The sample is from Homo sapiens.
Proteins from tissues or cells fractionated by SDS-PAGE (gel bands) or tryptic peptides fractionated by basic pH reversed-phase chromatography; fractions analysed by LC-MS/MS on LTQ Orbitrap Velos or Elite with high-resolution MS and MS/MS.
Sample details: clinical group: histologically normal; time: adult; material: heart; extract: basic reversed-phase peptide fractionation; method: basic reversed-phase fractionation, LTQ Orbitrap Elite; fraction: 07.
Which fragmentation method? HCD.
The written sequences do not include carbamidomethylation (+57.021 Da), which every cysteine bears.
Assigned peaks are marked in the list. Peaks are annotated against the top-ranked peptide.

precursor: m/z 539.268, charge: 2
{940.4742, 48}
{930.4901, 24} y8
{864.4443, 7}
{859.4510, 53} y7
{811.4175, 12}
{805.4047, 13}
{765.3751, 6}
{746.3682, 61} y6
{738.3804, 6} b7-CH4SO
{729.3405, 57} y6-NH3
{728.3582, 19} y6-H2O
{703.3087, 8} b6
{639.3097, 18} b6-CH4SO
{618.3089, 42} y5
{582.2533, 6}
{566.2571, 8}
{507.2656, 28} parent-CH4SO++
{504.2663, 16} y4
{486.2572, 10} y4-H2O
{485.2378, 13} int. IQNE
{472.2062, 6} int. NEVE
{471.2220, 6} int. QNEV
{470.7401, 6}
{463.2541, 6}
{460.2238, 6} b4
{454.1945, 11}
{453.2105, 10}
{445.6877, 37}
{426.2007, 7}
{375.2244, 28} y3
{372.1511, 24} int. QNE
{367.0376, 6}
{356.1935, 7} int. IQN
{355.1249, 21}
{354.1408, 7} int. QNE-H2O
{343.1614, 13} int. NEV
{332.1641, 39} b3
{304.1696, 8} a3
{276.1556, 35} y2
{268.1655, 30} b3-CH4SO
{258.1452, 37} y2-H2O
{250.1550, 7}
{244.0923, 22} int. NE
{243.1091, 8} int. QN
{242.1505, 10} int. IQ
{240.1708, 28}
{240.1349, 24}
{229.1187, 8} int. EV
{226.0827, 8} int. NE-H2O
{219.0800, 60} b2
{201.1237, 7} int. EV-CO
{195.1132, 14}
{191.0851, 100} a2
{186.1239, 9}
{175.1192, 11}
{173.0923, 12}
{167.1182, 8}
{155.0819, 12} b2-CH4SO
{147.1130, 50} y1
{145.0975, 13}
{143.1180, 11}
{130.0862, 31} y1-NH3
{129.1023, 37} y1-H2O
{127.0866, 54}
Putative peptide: M(+15.99)AIQNEVEK
Posterior probability: 99%
Mods: oxidation on M1 | Chemical formula: C44H76N12O17S | Calculated mass: 1076.5172 Da | Intensity explained: 71% | Protein match: Alpha-actinin-2 (ACTN2, P35609) | Measured neutral mass: 1076.521 Da